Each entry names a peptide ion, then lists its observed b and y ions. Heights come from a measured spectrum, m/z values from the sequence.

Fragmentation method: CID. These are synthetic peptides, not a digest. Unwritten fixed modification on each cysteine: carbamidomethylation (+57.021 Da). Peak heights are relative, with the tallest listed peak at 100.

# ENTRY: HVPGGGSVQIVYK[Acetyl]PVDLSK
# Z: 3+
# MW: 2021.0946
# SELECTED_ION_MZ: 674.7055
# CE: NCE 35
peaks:
1364.7321 -- 3 "b13"
1331.7570 -- 1 "y11"
1203.6984 -- 5 "y10"
1194.6266 -- 4 "b12"
1090.6143 -- 24 "y9"
1031.5632 -- 19 "b11"
991.5459 -- 89 "y8"
943.0251 -- 1 "y18^2"
938.5018 -- 19 "b18^2"
932.4948 -- 27 "b10"
894.9858 -- 23 "b17^2"
893.4909 -- 31 "y17^2"
844.9645 -- 1 "y16^2"
838.4437 -- 12 "b16^2"
828.4825 -- 37 "y7"
819.4108 -- 27 "b9"
816.4538 -- 2 "y15^2"
787.9431 -- 2 "y14^2"
780.9303 -- 22 "b15^2"
759.4323 -- 1 "y13^2"
731.3961 -- 1 "b14^2"
691.3522 -- 8 "b8"
682.8697 -- 21 "b13^2"
666.3821 -- 12 "y11^2"
658.3770 -- 97 "y6"
602.3528 -- 15 "y10^2"
597.8170 -- 27 "b12^2"
592.2838 -- 9 "b7"
561.3243 -- 3 "y5"
545.8108 -- 33 "y9^2"
516.2853 -- 100 "b11^2"
505.2518 -- 1 "b6"
496.2766 -- 25 "y8^2"
466.7511 -- 84 "b10^2"
462.2558 -- 11 "y4"
414.7449 -- 7 "y7^2"
410.2090 -- 10 "b9^2"
347.2289 -- 6 "y3"
346.1797 -- 6 "b8^2"
334.1874 -- 3 "b3"
329.6921 -- 3 "y6^2"
237.1346 -- 6 "b2"
234.1448 -- 6 "y2"

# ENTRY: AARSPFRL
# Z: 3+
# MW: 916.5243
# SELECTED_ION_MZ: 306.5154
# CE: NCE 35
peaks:
532.3242 -- 5 "y4"
435.2714 -- 13 "y3"
423.7509 -- 100 "y7^2"
393.7221 -- 7 "b7^2"
388.2323 -- 48 "y6^2"
386.2146 -- 7 "b4"
315.6715 -- 3 "b6^2"
299.1826 -- 1 "b3"
288.2030 -- 13 "y2"
266.6657 -- 14 "y4^2"
242.1373 -- 11 "b5^2"
193.6110 -- 5 "b4^2"
143.0815 -- 6 "b2"

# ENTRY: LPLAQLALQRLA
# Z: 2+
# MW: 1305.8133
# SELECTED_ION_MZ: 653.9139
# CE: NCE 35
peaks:
1193.7365 -- 2 "y11"
1104.6888 -- 10 "b10"
1096.6837 -- 15 "y10"
983.5997 -- 27 "y9"
948.5877 -- 15 "b9"
912.5625 -- 35 "y8"
820.5291 -- 12 "b8"
784.5040 -- 37 "y7"
707.4450 -- 16 "b7"
671.4199 -- 53 "y6"
636.4079 -- 27 "b6"
609.3901 -- 51 "b11^2"
600.3828 -- 47 "y5"
597.3719 -- 44 "y11^2"
552.8480 -- 100 "b10^2"
548.8455 -- 3 "y10^2"
523.3239 -- 21 "b5"
487.2987 -- 28 "y4"
395.2653 -- 8 "b4"
359.2401 -- 18 "y3"
324.2282 -- 6 "b3"
211.1441 -- 7 "b2"
203.1390 -- 1 "y2"

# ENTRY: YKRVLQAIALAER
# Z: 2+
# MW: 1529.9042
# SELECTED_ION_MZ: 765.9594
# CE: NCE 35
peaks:
1356.7998 -- 89 "b12"
1239.7532 -- 2 "y11"
1227.7572 -- 20 "b11"
1156.7201 -- 24 "b10"
1083.6521 -- 100 "y10"
1043.6360 -- 29 "b9"
984.5837 -- 83 "y9"
972.5989 -- 29 "b8"
871.4996 -- 46 "y8"
859.5148 -- 17 "b7"
788.4777 -- 15 "b6"
743.4410 -- 46 "y7"
684.4277 -- 15 "y12^2"
678.9036 -- 5 "b12^2"
672.4039 -- 25 "y6"
660.4191 -- 11 "b5"
620.3802 -- 56 "y11^2"
614.3823 -- 6 "b11^2"
578.8637 -- 8 "b10^2"
559.3198 -- 25 "y5"
547.3351 -- 8 "b4"
542.3297 -- 6 "y10^2"
522.3217 -- 11 "b9^2"
492.7955 -- 2 "y9^2"
488.2827 -- 9 "y4"
486.8031 -- 10 "b8^2"
448.2667 -- 20 "b3"
436.2534 -- 1 "y8^2"
430.2610 -- 7 "b7^2"
375.1987 -- 6 "y3"
304.1616 -- 3 "y2"
292.1656 -- 6 "b2"

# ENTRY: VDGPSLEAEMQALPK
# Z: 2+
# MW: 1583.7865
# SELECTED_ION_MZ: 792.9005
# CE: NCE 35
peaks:
1438.6882 -- 1 "b14"
1370.6985 -- 2 "y13"
1341.6355 -- 71 "b13"
1313.6770 -- 4 "y12"
1228.5514 -- 19 "b12"
1216.6241 -- 5 "y11"
1157.5143 -- 9 "b11"
1129.5922 -- 17 "y10"
1029.4557 -- 7 "b10"
1016.5081 -- 100 "y9"
898.4153 -- 8 "b9"
887.4655 -- 68 "y8"
816.4284 -- 33 "y7"
769.3727 -- 10 "b8"
743.3663 -- 10 "y14^2"
698.3356 -- 18 "b7"
687.3858 -- 29 "y6"
685.8528 -- 70 "y13^2"
657.3421 -- 41 "y12^2"
569.2930 -- 17 "b6"
565.2997 -- 1 "y10^2"
556.3453 -- 15 "y5"
456.2089 -- 3 "b5"
428.2867 -- 13 "y4"
357.2496 -- 18 "y3"
244.1656 -- 31 "y2"

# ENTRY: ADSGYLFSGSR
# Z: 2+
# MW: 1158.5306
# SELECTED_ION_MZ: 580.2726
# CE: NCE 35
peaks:
985.4261 -- 3 "b10"
973.4738 -- 18 "y9"
898.3941 -- 4 "b9"
886.4418 -- 14 "y8"
841.3727 -- 12 "b8"
829.4203 -- 18 "y7"
754.3406 -- 25 "b7"
666.3569 -- 94 "y6"
607.2722 -- 35 "b6"
553.2729 -- 100 "y5"
544.7540 -- 6 "y10^2"
494.1881 -- 35 "b5"
487.2405 -- 33 "y9^2"
415.2138 -- 1 "y7^2"
406.2045 -- 57 "y4"
331.1248 -- 3 "b4"
319.1725 -- 22 "y3"
274.1034 -- 4 "b3"
262.1510 -- 4 "y2"
187.0713 -- 4 "b2"
175.1190 -- 1 "y1"

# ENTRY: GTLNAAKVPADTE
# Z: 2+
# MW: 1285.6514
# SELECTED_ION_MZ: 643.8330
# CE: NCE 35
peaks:
1139.6055 -- 2 "b12"
1038.5579 -- 10 "b11"
1015.5055 -- 4 "y10"
923.5309 -- 6 "b10"
901.4625 -- 6 "y9"
852.4938 -- 1 "b9"
830.4254 -- 17 "y8"
759.3883 -- 10 "y7"
755.4410 -- 100 "b8"
656.3726 -- 7 "b7"
631.2933 -- 9 "y6"
615.3223 -- 2 "y12^2"
570.3064 -- 19 "b12^2"
564.7984 -- 5 "y11^2"
532.2249 -- 94 "y5"
528.2776 -- 4 "b6"
519.7825 -- 2 "b11^2"
508.2564 -- 1 "y10^2"
457.2405 -- 5 "b5"
386.2034 -- 2 "b4"
380.1978 -- 1 "y7^2"
364.1351 -- 1 "y3"
249.1081 -- 4 "y2"

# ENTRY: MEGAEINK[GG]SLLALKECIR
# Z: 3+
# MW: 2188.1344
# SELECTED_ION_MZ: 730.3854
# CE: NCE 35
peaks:
1484.7777 -- 2 "b13"
1371.6937 -- 1 "b12"
1300.6566 -- 2 "b11"
1202.6925 -- 2 "y10"
1187.5725 -- 2 "b10"
1115.6605 -- 1 "y9"
1074.4884 -- 2 "b9"
1029.5542 -- 22 "y17^2"
1008.0186 -- 2 "b17^2"
1002.5765 -- 7 "y8"
987.4564 -- 2 "b8"
965.0330 -- 100 "y16^2"
936.5222 -- 10 "y15^2"
901.0037 -- 44 "y14^2"
889.4924 -- 19 "y7"
871.4613 -- 4 "b15^2"
836.4824 -- 79 "y13^2"
818.4553 -- 12 "y6"
806.9400 -- 1 "b14^2"
779.9403 -- 72 "y12^2"
745.3185 -- 2 "b7"
742.8925 -- 3 "b13^2"
722.9189 -- 9 "y11^2"
705.3712 -- 24 "y5"
631.2756 -- 8 "b6"
601.8499 -- 17 "y10^2"
577.2762 -- 24 "y4"
558.3339 -- 11 "y9^2"
537.7479 -- 2 "b9^2"
518.1915 -- 6 "b5"
501.7919 -- 7 "y8^2"
448.2337 -- 7 "y3"
445.2498 -- 7 "y7^2"
409.7313 -- 2 "y6^2"
389.1489 -- 8 "b4"
353.1892 -- 2 "y5^2"
318.1118 -- 11 "b3"
288.2030 -- 1 "y2"
261.0904 -- 14 "b2"

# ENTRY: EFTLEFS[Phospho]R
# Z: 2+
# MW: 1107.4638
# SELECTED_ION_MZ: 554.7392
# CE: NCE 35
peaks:
979.4285 -- 7 "y7"
934.3594 -- 3 "b7"
832.3600 -- 22 "y6"
767.3610 -- 10 "b6"
731.3124 -- 34 "y5"
620.2926 -- 16 "b5"
618.2283 -- 56 "y4"
491.2500 -- 40 "b4"
490.2179 -- 58 "y7^2"
489.1857 -- 100 "y3"
416.6837 -- 19 "y6^2"
378.1660 -- 7 "b3"
366.1598 -- 8 "y5^2"
342.1173 -- 24 "y2"
309.6178 -- 2 "y4^2"
277.1183 -- 16 "b2"
175.1190 -- 8 "y1"

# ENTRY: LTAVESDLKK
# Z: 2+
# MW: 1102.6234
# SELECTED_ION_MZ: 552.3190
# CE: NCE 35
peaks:
990.5466 -- 8 "y9"
957.5251 -- 9 "b9"
889.4989 -- 92 "y8"
829.4302 -- 8 "b8"
818.4618 -- 51 "y7"
719.3934 -- 90 "y6"
716.3461 -- 14 "b7"
601.3192 -- 2 "b6"
590.3508 -- 34 "y5"
514.2871 -- 25 "b5"
503.3188 -- 17 "y4"
495.7769 -- 84 "y9^2"
479.2662 -- 3 "b9^2"
445.2531 -- 100 "y8^2"
409.7346 -- 7 "y7^2"
388.2918 -- 19 "y3"
385.2445 -- 8 "b4"
360.2003 -- 3 "y6^2"
286.1761 -- 7 "b3"
275.2078 -- 5 "y2"
215.1390 -- 17 "b2"